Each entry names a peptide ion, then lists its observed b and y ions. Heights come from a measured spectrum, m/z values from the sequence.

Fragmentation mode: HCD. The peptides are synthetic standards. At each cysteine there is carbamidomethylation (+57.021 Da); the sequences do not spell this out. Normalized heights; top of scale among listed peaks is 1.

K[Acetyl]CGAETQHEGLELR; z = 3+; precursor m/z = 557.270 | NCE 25
mz:853.45 ab:0.070 y7
mz:817.35 ab:0.030 b7
mz:750.35 ab:0.380 y13++
mz:716.39 ab:0.100 y6
mz:691.80 ab:0.120 b12++
mz:670.33 ab:1.000 y12++
mz:641.82 ab:0.060 y11++
mz:627.28 ab:0.020 b11++
mz:606.30 ab:0.060 y10++
mz:588.24 ab:0.030 b5
mz:587.35 ab:0.130 y5
mz:570.74 ab:0.010 b10++
mz:542.23 ab:0.110 b9++
mz:541.78 ab:0.070 y9++
mz:530.33 ab:0.010 y4
mz:477.71 ab:0.070 b8++
mz:459.20 ab:0.020 b4
mz:427.23 ab:0.100 y7++
mz:417.25 ab:0.010 y3
mz:388.16 ab:0.020 b3
mz:331.14 ab:0.140 b2
mz:288.20 ab:0.120 y2
mz:175.12 ab:0.020 y1

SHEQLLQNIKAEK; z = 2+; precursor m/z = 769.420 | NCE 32
mz:1313.74 ab:0.367 y11
mz:1262.69 ab:0.020 b11
mz:1191.65 ab:0.020 b10
mz:1184.70 ab:0.204 y10
mz:1063.55 ab:0.224 b9
mz:1056.64 ab:0.245 y9
mz:950.47 ab:0.163 b8
mz:943.56 ab:0.347 y8
mz:836.43 ab:0.102 b7
mz:830.47 ab:0.184 y7
mz:725.90 ab:0.204 y12++
mz:708.37 ab:0.224 b6
mz:702.41 ab:0.184 y6
mz:696.37 ab:0.102 b12++
mz:657.37 ab:0.041 y11++
mz:631.85 ab:0.082 b11++
mz:595.28 ab:0.367 b5
mz:588.37 ab:0.082 y5
mz:482.20 ab:0.286 b4
mz:475.29 ab:0.224 y4
mz:354.14 ab:0.469 b3
mz:347.19 ab:0.326 y3
mz:276.16 ab:0.122 y2
mz:225.10 ab:1.000 b2
mz:147.11 ab:0.102 y1

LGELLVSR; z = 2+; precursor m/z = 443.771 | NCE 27
mz:773.45 ab:1.000 y7
mz:716.43 ab:0.380 y6
mz:587.39 ab:0.590 y5
mz:526.32 ab:0.030 b5
mz:474.30 ab:0.760 y4
mz:413.24 ab:0.170 b4
mz:361.22 ab:0.500 y3
mz:300.16 ab:0.510 b3
mz:262.15 ab:0.240 y2
mz:237.66 ab:0.020 y4++
mz:175.12 ab:0.050 y1
mz:171.11 ab:0.320 b2

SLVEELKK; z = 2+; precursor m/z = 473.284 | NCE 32
mz:858.53 ab:0.015 y7
mz:745.45 ab:1.000 y6
mz:646.38 ab:0.539 y5
mz:517.33 ab:0.154 y4
mz:429.77 ab:0.062 y7++
mz:388.29 ab:0.108 y3
mz:373.23 ab:0.138 y6++
mz:300.19 ab:0.046 b3
mz:275.21 ab:0.169 y2
mz:201.12 ab:0.539 b2
mz:147.11 ab:0.077 y1

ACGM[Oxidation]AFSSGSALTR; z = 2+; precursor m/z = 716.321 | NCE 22
mz:1257.52 ab:0.040 b13
mz:1200.57 ab:0.580 y12
mz:1156.48 ab:0.060 b12
mz:1143.55 ab:0.090 y11
mz:1043.39 ab:0.040 b11
mz:996.51 ab:0.560 y10
mz:972.35 ab:0.010 b10
mz:925.47 ab:0.710 y9
mz:885.32 ab:0.020 b9
mz:828.30 ab:0.070 b8
mz:778.41 ab:1.000 y8
mz:741.27 ab:0.110 b7
mz:691.37 ab:0.380 y7
mz:680.80 ab:0.260 y13++
mz:654.24 ab:0.390 b6
mz:604.34 ab:0.280 y6
mz:600.79 ab:0.250 y12++
mz:572.28 ab:0.040 y11++
mz:547.32 ab:0.060 y5
mz:507.17 ab:0.310 b5
mz:460.29 ab:0.080 y4
mz:436.13 ab:0.290 b4
mz:389.25 ab:0.110 y3
mz:289.10 ab:0.140 b3
mz:276.17 ab:0.160 y2
mz:232.08 ab:0.300 b2
mz:175.12 ab:0.080 y1

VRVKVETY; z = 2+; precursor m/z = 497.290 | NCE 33
mz:812.50 ab:0.150 b7
mz:738.40 ab:0.050 y6
mz:711.45 ab:1.000 b6
mz:582.41 ab:0.350 b5
mz:483.34 ab:0.390 b4
mz:447.76 ab:0.020 y7++
mz:412.17 ab:0.020 y3
mz:406.75 ab:0.430 b7++
mz:356.23 ab:0.170 b6++
mz:355.25 ab:0.130 b3
mz:291.71 ab:0.060 b5++
mz:283.13 ab:0.740 y2
mz:256.18 ab:0.140 b2
mz:242.17 ab:0.010 b4++
mz:182.08 ab:0.810 y1

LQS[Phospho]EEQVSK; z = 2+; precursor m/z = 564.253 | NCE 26
mz:1014.41 ab:0.030 y8
mz:981.39 ab:0.020 b8
mz:894.36 ab:0.080 b7
mz:886.36 ab:1.000 y7
mz:795.29 ab:0.040 b6
mz:719.36 ab:0.190 y6
mz:667.23 ab:0.050 b5
mz:590.31 ab:0.170 y5
mz:538.19 ab:0.020 b4
mz:507.71 ab:0.570 y8++
mz:461.27 ab:0.120 y4
mz:409.15 ab:0.090 b3
mz:333.21 ab:0.150 y3
mz:242.15 ab:0.690 b2
mz:234.14 ab:0.390 y2
mz:147.11 ab:0.110 y1

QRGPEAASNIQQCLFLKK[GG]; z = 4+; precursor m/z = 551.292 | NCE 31
mz:1178.64 ab:0.090 y8
mz:1152.58 ab:0.050 b11
mz:1050.58 ab:0.210 y7
mz:1024.52 ab:0.120 b10
mz:922.52 ab:0.420 y6
mz:911.43 ab:0.660 b9
mz:797.39 ab:0.280 b8
mz:782.42 ab:0.040 y12++
mz:762.49 ab:0.430 y5
mz:746.90 ab:0.080 y11++
mz:720.84 ab:0.050 b13++
mz:710.36 ab:0.700 b7
mz:703.38 ab:0.100 y10++
mz:649.40 ab:1.000 y4
mz:646.36 ab:0.200 y9++
mz:640.82 ab:0.130 b12++
mz:639.32 ab:0.870 b6
mz:589.82 ab:0.170 y8++
mz:576.79 ab:0.110 b11++
mz:568.28 ab:0.810 b5
mz:525.79 ab:0.080 y7++
mz:512.76 ab:0.370 b10++
mz:502.33 ab:0.680 y3
mz:461.76 ab:0.070 y6++
mz:456.22 ab:0.470 b9++
mz:439.24 ab:0.030 b4
mz:399.20 ab:0.200 b8++
mz:389.25 ab:0.950 y2
mz:355.68 ab:0.560 b7++
mz:342.19 ab:0.180 b3
mz:320.16 ab:0.460 b6++
mz:285.17 ab:0.070 b2
mz:284.65 ab:0.160 b5++
mz:261.16 ab:0.680 y1
mz:220.12 ab:0.030 b4++
mz:171.60 ab:0.020 b3++
mz:131.08 ab:0.020 y1++

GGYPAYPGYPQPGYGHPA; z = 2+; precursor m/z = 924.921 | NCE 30
mz:1571.73 ab:0.020 y15
mz:1474.68 ab:0.020 y14
mz:1403.64 ab:0.060 y13
mz:1240.57 ab:1.000 y12
mz:1151.52 ab:0.020 b11
mz:1143.52 ab:0.070 y11
mz:1086.50 ab:0.050 y10
mz:923.44 ab:0.520 y9
mz:786.37 ab:0.050 y15++
mz:763.34 ab:0.040 b8
mz:706.32 ab:0.030 b7
mz:702.32 ab:0.090 y13++
mz:698.33 ab:0.640 y7
mz:620.79 ab:0.160 y12++
mz:609.27 ab:0.310 b6
mz:601.27 ab:0.030 y6
mz:544.25 ab:0.060 y5
mz:543.75 ab:0.020 y10++
mz:462.22 ab:0.030 y9++
mz:446.20 ab:0.410 b5
mz:381.19 ab:0.060 y4
mz:375.17 ab:0.110 b4
mz:324.17 ab:0.030 y3
mz:278.11 ab:0.140 b3
mz:187.11 ab:0.220 y2

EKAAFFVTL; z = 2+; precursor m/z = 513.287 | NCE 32
mz:894.47 ab:0.030 b8
mz:793.42 ab:0.180 b7
mz:694.36 ab:0.240 b6
mz:547.29 ab:0.070 b5
mz:400.22 ab:0.040 b4
mz:329.18 ab:0.060 b3
mz:258.14 ab:0.070 b2
mz:233.15 ab:1.000 y2
mz:132.10 ab:0.410 y1

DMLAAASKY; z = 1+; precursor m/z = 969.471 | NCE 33
mz:854.44 ab:0.070 y8
mz:723.40 ab:0.080 y7
mz:660.30 ab:0.140 b7
mz:610.32 ab:0.210 y6
mz:573.27 ab:0.370 b6
mz:539.28 ab:0.300 y5
mz:502.23 ab:0.760 b5
mz:468.25 ab:0.380 y4
mz:431.20 ab:1.000 b4
mz:397.21 ab:0.440 y3
mz:360.16 ab:0.970 b3
mz:310.18 ab:0.440 y2
mz:247.07 ab:0.700 b2

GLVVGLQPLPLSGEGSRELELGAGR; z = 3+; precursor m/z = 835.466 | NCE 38
mz:1627.84 ab:0.020 y16
mz:1330.67 ab:0.010 y13
mz:1144.61 ab:0.030 y11
mz:1118.11 ab:0.070 y22++
mz:1068.57 ab:0.270 y21++
mz:1040.06 ab:0.070 y20++
mz:983.52 ab:0.090 y19++
mz:919.49 ab:1.000 y18++
mz:870.97 ab:0.100 y17++
mz:844.45 ab:0.090 y8
mz:814.42 ab:0.430 y16++
mz:765.90 ab:0.030 y15++
mz:715.41 ab:0.100 y7
mz:709.36 ab:0.090 y14++
mz:665.84 ab:0.050 y13++
mz:637.33 ab:0.020 y12++
mz:602.33 ab:0.050 y6
mz:572.81 ab:0.170 y11++
mz:544.30 ab:0.010 y10++
mz:539.36 ab:0.040 b6
mz:473.28 ab:0.300 y5
mz:426.27 ab:0.080 b5
mz:369.25 ab:0.060 b4
mz:360.20 ab:0.110 y4
mz:303.18 ab:0.040 y3
mz:270.18 ab:0.650 b3
mz:232.14 ab:0.050 y2
mz:175.12 ab:0.190 y1
mz:171.11 ab:0.400 b2